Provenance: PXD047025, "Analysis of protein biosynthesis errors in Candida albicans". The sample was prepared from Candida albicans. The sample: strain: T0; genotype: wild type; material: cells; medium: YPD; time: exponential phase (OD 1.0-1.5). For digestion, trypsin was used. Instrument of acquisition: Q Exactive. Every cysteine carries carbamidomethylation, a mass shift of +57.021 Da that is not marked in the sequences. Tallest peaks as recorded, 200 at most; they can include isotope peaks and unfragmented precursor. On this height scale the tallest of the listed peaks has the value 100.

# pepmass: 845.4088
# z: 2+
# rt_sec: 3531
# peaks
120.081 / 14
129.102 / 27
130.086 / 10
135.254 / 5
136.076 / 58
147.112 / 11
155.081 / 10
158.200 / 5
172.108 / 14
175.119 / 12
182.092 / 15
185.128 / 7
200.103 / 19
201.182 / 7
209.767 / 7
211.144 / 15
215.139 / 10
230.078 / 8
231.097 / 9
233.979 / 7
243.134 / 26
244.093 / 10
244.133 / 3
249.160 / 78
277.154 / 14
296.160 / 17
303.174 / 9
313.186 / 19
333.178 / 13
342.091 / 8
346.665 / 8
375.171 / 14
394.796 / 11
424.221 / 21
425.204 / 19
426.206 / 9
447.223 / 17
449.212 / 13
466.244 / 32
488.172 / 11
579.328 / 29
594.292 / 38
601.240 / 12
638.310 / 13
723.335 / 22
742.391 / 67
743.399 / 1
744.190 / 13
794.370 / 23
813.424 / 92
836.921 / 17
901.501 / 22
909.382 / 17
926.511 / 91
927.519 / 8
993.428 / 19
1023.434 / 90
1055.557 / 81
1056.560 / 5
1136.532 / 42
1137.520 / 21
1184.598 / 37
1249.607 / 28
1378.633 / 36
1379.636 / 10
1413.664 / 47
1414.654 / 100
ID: YIDNEELAYIYQR, 0.99
Calculated mass: 1688.8046 Da
Precursor mass error: -0.9 ppm
Share of listed intensity explained: 46%
Bond coverage: 10 of 12
Protein match: Ubiquinone biosynthesis protein COQ4, mitochondrial (COQ4, Q5AI44)
Neutral mass: 1688.803 Da
Peak assignments: 136.08 (imm Y), 175.12 (y1), 185.13 (int(LA)), 215.14 (int(EL-CO)), 230.08 (int(DN)), 243.13 (int(EL)), 244.09 (int(NE)), 249.16 (a2), 277.15 (b2), 303.17 (y2), 449.21 (y3-NH3), 466.24 (y3), 579.33 (y4), 742.39 (y5), 743.40 (y5 M+1), 813.42 (y6), 926.51 (y7), 927.52 (y7 M+1), 1055.56 (y8), 1056.56 (y8 M+1), 1184.60 (y9), 1413.66 (y11)